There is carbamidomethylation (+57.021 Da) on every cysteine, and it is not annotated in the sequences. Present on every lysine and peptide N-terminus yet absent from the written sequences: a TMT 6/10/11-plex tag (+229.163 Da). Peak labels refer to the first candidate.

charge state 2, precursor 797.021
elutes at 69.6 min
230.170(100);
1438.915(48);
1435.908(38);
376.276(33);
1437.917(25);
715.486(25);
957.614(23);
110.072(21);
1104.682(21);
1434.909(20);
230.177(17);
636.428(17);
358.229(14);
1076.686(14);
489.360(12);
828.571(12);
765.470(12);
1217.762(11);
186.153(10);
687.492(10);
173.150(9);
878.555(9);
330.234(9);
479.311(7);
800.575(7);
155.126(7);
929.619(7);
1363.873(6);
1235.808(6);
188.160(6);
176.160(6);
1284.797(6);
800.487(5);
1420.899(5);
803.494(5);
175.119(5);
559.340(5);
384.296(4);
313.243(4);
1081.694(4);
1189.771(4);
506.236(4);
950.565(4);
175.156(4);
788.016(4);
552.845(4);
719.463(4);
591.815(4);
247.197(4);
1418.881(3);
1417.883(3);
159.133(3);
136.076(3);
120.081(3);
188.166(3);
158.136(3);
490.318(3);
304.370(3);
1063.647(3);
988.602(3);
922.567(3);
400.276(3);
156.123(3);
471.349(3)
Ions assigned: 376.276 is y1 +K; 489.360 is y2 +L; 636.428 is y3 +F; 765.470 is y4 +E; 878.555 is y5 +L; 1235.808 is y6 +K; 358.229 is b1 +Q; 715.486 is b2 +K; 828.571 is b3 +L; 957.614 is b4 +E; 479.311 is b4(2+); 1104.682 is b5 +F; 552.845 is b5(2+); 1217.762 is b6 +L; 471.349 is y2-H2O; 330.234 is a1; 687.492 is a2; 800.575 is a3; 929.619 is a4; 1076.686 is a5; 1189.771 is a6; 788.016 is parent-H2O(2+); 120.081 is immonium F; 230.170 is intact tag
Call: QKLEFLK
Assignment confidence: 98%
Molecular formula: C67[13C]12H132N13[15N]3O17
Cleavages seen: 6 of 6
From protein: Transmembrane 9 superfamily member 2 (TM9SF2, Q99805)
Neutral mass: 1592.027 Da
Residues whose order the peaks leave open: none

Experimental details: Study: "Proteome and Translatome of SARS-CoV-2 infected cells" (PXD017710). Taxon: Homo sapiens. Experimental condition: run type: fraction series; material: cells; fraction: 7. Enzymatic digestion was performed using trypsin. Note that the data were acquired on Q Exactive HF with HCD fragmentation.